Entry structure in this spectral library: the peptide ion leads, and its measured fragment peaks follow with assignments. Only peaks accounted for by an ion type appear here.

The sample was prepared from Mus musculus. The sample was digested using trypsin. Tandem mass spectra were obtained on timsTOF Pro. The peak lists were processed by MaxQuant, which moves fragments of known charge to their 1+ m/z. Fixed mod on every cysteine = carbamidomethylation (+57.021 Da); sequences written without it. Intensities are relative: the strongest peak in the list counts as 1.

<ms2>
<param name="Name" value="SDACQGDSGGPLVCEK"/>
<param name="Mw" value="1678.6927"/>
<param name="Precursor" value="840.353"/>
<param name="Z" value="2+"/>
<mzs>274.098 436.186 535.260 562.191 601.201 695.299 703.816 745.387 842.402 859.432 935.310 1043.474 1061.502 1118.523 1246.570</mzs>
<intensities>0.141 1.000 0.355 0.392 0.166 0.157 0.274 0.379 0.404 0.265 0.388 0.190 0.203 0.595 0.189</intensities>
<annotation>"b3" "y3" "y4" "b5" "b6-H2O" "y13-NH3++" "y13++" "y6" "y8-NH3" "y8" "b10" "y10-H2O" "y10" "y11" "y12"</annotation>
</ms2>
Probability correct: 0.99

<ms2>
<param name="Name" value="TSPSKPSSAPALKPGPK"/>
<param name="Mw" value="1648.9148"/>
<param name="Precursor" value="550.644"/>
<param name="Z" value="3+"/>
<mzs>226.154 244.164 301.188 343.157 398.237 584.299 639.418 710.453 722.422 807.503 826.387 843.418 878.552 965.573 1052.607 1149.655 1277.750 1364.796 1461.839</mzs>
<intensities>0.029 0.078 0.034 0.135 0.373 0.032 0.203 0.382 0.033 1.000 0.026 0.067 0.026 0.045 0.053 0.428 0.179 0.082 0.771</intensities>
<annotation>"y2-H2O" "y2" "y3" "int. PSSA" "y4" "int. PSKPSS" "y6" "y7" "y15-H2O++" "y8" "b9-NH3" "b9" "y9" "y10" "y11" "y12" "y13" "y14" "y15"</annotation>
</ms2>
Probability correct: 0.99

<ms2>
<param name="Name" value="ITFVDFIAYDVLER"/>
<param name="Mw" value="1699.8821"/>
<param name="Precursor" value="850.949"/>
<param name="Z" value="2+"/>
<mzs>249.122 304.158 344.194 348.189 362.168 362.205 376.184 417.243 433.278 447.221 461.273 463.216 475.252 509.237 516.312 558.289 576.301 631.338 695.373 705.358 723.369 776.393 794.403 808.457 818.444 836.452 865.440 907.491 978.525 1125.592 1240.620 1339.687 1486.758 1587.800 1700.887</mzs>
<intensities>0.016 0.020 0.218 0.031 0.137 0.081 0.040 0.049 0.070 0.020 0.069 0.087 0.026 0.062 0.114 0.066 0.180 0.181 0.100 0.119 0.227 0.034 0.509 0.033 0.038 0.072 1.000 0.048 0.522 0.353 0.538 0.192 0.120 0.015 0.055</intensities>
<annotation>"int. TF" "y2" "b3-H2O" "int. TFV" "int. FVD" "b3" "int. DFI" "y3" "a4" "int. DFIA" "b4" "int. TFVD" "int. VDFI" "int. FVDF" "y4" "b5-H2O" "b5" "y5" "a6" "b6-H2O" "b6" "y6-H2O" "y6" "a7" "b7-H2O" "b7" "y7" "b8" "y8" "y9" "y10" "y11" "y12" "y13" "prec"</annotation>
</ms2>
Probability correct: 0.99

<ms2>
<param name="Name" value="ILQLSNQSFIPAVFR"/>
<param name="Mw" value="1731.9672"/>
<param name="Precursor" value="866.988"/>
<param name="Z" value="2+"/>
<mzs>322.188 443.221 468.317 537.333 702.427 744.896 797.449 849.493 936.526 1064.581 1265.665 1378.745</mzs>
<intensities>0.270 0.257 0.210 0.152 0.867 0.393 0.174 0.344 1.000 0.213 0.904 0.531</intensities>
<annotation>"y2" "int. QLSN" "b4" "b5-H2O" "y6" "y13-H2O++" "b7" "y7" "y8" "y9" "y11" "y12"</annotation>
</ms2>
Probability correct: 0.99